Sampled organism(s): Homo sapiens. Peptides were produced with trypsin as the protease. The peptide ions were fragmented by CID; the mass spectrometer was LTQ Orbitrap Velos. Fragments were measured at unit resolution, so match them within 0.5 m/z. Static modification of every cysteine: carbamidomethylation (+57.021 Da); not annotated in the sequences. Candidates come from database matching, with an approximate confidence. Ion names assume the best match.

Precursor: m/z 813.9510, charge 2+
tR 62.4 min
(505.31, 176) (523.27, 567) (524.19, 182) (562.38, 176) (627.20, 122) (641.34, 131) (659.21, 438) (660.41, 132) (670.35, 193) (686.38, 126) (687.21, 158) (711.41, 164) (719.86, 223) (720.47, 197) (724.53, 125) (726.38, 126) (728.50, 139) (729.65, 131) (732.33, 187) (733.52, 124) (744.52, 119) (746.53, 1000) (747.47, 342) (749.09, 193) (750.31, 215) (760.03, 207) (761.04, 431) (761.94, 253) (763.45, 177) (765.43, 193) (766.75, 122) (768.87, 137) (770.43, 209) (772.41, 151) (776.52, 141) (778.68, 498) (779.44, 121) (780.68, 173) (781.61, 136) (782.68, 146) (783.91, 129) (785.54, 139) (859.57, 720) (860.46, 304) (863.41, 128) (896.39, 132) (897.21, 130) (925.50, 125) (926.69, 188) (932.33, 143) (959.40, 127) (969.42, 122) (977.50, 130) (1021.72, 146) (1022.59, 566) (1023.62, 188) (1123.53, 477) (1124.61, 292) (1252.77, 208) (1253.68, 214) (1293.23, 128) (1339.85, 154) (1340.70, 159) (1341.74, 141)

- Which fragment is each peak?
  505.31 y5-H2O, 523.27 y5, 524.19 y5 isotope, 562.38 y10^2, 659.21 y6, 660.41 y6 isotope, 670.35 y12^2, 719.86 y13^2, 746.53 y7, 747.47 y7 isotope, 750.31 b7-H2O, 770.43 y14^2, 859.57 y8, 860.46 y8 isotope, 863.41 b8-H2O, 1022.59 y9, 1023.62 y9 isotope, 1123.53 y10, 1124.61 y10 isotope, 1252.77 y11, 1339.85 y12, 1340.70 y12 isotope

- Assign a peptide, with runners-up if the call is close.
  * STVSETYLSK[Label:13C(6)15N(2)]PSIAK[Label:13C(6)15N(2)] 99%

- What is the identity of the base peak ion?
  That peak, m/z 746.53, is y7: the last 7 residues (SKPSIAK), charge 1+.

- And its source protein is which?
  SLIT-ROBO Rho GTPase-activating protein 1 (SRGAP1, Q7Z6B7), residues 413 to 427.

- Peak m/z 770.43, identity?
  The peak at m/z 770.43 belongs to y14^2, i.e. the last 14 residues (TVSETYLSKPSIAK), charge 2+.

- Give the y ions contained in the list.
  y5, y6, y7, y8, y9, y10, y11, y12, y13 and y14.